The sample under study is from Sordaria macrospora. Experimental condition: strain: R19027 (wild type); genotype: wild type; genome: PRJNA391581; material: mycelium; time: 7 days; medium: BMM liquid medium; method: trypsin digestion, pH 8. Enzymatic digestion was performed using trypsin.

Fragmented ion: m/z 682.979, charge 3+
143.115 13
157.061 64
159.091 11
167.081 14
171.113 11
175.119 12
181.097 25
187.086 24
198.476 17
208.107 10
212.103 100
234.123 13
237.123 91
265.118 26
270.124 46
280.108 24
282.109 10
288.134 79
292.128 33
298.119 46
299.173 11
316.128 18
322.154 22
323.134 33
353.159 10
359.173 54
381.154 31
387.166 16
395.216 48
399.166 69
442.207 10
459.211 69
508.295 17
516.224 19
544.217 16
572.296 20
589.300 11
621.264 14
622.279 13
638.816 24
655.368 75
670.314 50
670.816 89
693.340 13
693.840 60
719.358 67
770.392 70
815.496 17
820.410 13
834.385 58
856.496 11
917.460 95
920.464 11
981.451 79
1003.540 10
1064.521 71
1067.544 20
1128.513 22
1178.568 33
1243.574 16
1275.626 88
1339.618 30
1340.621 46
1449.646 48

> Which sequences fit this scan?
1) EWTYQPNFFDFIHM[Oxidation]R - 99%

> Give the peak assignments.
159.091  W immonium
175.119  y(1)
288.134  a(2)
298.119  b(2)-18
316.128  b(2)
322.154  y(2)
395.216  y(3)-64
399.166  b(3)-18
459.211  y(3)
508.295  y(4)-64
572.296  y(4)
621.264  internal-PNFFD
655.368  y(5)-64
670.314  y(10)^2
719.358  y(5)
770.392  y(6)-64
834.385  y(6)
917.460  y(7)-64
981.451  y(7)
1064.521  y(8)-64
1128.513  y(8)
1178.568  y(9)-64
1275.626  y(10)-64
1339.618  y(10)
1340.621  y(10) M+1
1449.646  y(11)-18

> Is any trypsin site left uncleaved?
Zero.

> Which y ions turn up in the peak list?
y1, y2, y3, y4, y5, y6, y7, y8 and y10.

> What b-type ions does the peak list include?
b2.

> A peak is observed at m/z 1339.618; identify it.
m/z 1339.618 represents y(10), namely the last 10 residues (PNFFDFIHMR), charge 1+.